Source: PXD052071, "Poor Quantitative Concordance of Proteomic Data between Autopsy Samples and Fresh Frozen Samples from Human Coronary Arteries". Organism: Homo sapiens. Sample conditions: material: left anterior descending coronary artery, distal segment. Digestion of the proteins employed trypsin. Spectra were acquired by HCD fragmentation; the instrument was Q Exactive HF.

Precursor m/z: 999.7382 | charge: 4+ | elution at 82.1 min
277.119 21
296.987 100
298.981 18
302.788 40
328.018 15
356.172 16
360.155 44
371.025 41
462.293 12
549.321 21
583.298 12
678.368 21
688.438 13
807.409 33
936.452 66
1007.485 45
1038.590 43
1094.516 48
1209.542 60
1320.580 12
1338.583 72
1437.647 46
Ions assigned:
* 1338.58 = y12
* 936.45 = y8
* 1209.54 = y11
* 1094.52 = y10
* 1437.65 = y13
* 1007.49 = y9
* 807.41 = y7
* 277.12 = internal FE
* 678.37 = y6
* 549.32 = y5
* 356.17 = b3
* 1320.58 = y12-18
* 583.30 = b5
* 462.29 = y4
Matches:
1. AHFNLDESGVLSLDRVESVFETLVEDSAEEESTLTK (0.90)
Calculated monoisotopic mass: 3994.9171 Da | Intensity explained: 61% | Species: Homo sapiens | Order taken from the database: A1-F3, N4-L5, D6-L23, T33-K36